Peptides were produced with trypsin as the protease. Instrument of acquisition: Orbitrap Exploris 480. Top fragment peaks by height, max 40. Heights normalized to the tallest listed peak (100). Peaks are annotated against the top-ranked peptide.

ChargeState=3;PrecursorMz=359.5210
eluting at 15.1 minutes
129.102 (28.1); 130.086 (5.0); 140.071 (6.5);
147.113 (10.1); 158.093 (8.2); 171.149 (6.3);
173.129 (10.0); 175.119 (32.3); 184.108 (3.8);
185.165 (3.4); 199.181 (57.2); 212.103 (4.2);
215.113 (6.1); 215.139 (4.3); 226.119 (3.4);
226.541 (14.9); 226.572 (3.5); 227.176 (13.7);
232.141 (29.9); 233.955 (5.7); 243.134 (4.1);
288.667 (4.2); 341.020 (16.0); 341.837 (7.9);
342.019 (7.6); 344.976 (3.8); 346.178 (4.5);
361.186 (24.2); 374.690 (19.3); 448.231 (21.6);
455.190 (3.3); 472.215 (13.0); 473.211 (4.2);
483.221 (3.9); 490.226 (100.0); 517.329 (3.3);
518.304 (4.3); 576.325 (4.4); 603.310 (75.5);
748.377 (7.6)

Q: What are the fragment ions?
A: 158.093 -> y1-NH3; 175.119 -> y1; 212.103 -> b2-H2O; 288.667 -> y4 2+; 346.178 -> y5 2+; 374.690 -> y6 2+; 448.231 -> y3; 483.221 -> b5-H2O; 576.325 -> y4; 748.377 -> y6

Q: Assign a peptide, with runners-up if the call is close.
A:
- QTVGDKSWR 99%